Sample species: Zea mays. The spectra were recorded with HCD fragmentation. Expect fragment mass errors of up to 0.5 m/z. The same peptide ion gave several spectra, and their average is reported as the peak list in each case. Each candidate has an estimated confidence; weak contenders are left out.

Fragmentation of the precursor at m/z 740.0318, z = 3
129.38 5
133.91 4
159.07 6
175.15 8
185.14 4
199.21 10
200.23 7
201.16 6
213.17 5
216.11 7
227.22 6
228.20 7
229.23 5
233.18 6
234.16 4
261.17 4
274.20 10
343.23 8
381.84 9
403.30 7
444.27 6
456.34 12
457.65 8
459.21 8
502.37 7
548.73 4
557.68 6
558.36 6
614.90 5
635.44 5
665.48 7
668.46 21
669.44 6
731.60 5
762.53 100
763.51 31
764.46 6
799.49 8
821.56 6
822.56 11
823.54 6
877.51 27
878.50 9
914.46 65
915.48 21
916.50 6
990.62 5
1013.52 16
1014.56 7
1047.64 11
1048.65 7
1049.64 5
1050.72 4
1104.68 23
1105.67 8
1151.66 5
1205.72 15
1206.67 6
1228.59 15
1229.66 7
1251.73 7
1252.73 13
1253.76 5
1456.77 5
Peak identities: 175.15 = y1 +R, 274.20 = y2 +V, 403.30 = y3 +E, 502.37 = y4 +V, 665.48 = y5 +Y, 762.53 = y6 +P, 381.84 = y6(2+), 877.51 = y7 +D, 990.62 = y8 +L, 1047.64 = y9 +G, 1104.68 = y10 +G, 1205.72 = y11 +T, 228.20 = b2 +AR, 343.23 = b3 +D, 456.34 = b4 +L, 668.46 = b6 +PD, 799.49 = b7 +M, 914.46 = b8 +D, 1013.52 = b9 +V, 1228.59 = b12 +TGG, 614.90 = b12(2+), 1456.77 = b14 +LD, 669.44 = b6 M+1, 763.51 = y6 M+1, 878.50 = y7 M+1, 915.48 = b8 M+1, 1014.56 = b9 M+1, 1048.65 = y9 M+1, 1105.67 = y10 M+1, 1206.67 = y11 M+1, 1229.66 = b12 M+1
What it could be:
- ARDLPDMDVTGGLDPYVEVR 0.99
Modifications: none; Theoretical neutral mass: 2217.0736 Da; Matched intensity: 71%; Cleavages seen: 17 of 19